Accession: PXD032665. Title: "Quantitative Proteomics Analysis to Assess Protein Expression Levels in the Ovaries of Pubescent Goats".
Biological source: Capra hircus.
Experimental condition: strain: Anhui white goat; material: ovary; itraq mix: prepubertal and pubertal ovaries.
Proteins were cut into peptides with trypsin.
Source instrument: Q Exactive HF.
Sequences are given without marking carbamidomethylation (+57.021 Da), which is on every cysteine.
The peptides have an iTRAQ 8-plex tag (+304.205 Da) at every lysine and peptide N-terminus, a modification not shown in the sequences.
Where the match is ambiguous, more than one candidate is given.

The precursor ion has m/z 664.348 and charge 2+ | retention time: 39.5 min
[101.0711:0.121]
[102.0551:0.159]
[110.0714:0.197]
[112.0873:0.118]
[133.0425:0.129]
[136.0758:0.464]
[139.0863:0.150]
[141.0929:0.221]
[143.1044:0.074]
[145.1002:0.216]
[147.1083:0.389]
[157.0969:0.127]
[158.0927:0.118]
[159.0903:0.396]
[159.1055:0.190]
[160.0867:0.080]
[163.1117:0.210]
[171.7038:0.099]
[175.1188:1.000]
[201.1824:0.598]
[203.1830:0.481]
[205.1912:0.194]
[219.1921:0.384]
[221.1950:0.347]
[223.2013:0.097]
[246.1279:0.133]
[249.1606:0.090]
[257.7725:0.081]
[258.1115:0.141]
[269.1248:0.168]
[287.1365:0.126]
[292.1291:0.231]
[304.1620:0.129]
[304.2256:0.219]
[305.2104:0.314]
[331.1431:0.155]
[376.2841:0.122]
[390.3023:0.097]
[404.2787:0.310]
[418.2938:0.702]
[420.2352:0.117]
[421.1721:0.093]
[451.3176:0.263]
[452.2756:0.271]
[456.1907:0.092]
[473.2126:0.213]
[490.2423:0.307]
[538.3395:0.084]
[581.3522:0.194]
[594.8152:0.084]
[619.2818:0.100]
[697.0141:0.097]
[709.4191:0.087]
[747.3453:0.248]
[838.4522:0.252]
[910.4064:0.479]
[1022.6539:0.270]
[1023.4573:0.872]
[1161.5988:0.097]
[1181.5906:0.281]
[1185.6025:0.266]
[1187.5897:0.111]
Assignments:
175.1188 → y1 +R
304.1620 → y2 +E
490.2423 → y3 +W
619.2818 → y4 +E
747.3453 → y5 +Q
910.4064 → y6 +Y
418.2938 → b1 +L
581.3522 → b2 +Y
709.4191 → b3 +Q
838.4522 → b4 +E
158.0927 → y1-NH3
287.1365 → y2-NH3
473.2126 → y3-NH3
390.3023 → a1
421.1721 → int. YQE
101.0711 → Imm-Q
102.0551 → Imm-E
112.0873 → Imm-R-NH3
136.0758 → Imm-Y
159.0903 → Imm-W
305.2104 → cleaved tag
Proposed peptide: LYQEWER, 99%
PTMs: only the fixed ones | Formula: C54[13C]7H90N15[15N]O17 | Intensity explained: 40% | Cleavages seen: 6 of 6 | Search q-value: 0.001 | Precursor neutral mass: 1326.681 Da | Residues whose order the peaks leave open: none